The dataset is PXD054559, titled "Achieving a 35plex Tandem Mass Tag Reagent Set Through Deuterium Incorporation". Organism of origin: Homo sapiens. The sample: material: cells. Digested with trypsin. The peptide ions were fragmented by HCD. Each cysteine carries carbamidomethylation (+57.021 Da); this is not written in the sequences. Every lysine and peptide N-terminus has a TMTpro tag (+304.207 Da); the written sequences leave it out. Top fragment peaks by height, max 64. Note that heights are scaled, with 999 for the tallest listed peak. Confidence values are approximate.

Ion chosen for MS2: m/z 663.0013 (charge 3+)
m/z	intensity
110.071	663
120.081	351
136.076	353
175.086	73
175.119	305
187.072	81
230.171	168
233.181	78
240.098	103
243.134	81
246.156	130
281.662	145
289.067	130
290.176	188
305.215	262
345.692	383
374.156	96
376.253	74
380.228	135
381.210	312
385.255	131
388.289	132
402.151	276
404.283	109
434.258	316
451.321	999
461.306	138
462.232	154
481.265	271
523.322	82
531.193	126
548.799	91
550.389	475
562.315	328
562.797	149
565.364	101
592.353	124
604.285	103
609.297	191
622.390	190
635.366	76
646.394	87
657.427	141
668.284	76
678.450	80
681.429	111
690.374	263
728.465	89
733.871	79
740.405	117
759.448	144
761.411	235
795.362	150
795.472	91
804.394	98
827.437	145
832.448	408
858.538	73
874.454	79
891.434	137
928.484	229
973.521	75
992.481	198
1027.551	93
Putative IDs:
1. EQQAAVTSSIM[Oxidation]QAM[Oxidation]R (high)
Modifications: oxidation on M11 and oxidation on M14
Formula: C74[13C]7H140N22[15N]2O29S2
Calculated mass: 1985.9835 Da
Error: -0.7 ppm
Protein: Enhancer of mRNA-decapping protein 4 (EDC4, Q6P2E9)
Organism: Homo sapiens
Neutral mass: 1985.982 Da
Stretches of unproven order: V6-I10, M11-M14
Ions assigned: y1 (175.12) | intact tag (305.22) | b1 (434.26) | b2 (562.32) | y5-CH4SO (604.29) | y5 (668.28) | b3 (690.37) | b4 (761.41) | b5 (832.45) | y8-CH4SO (891.43) | y9-CH4SO (992.48)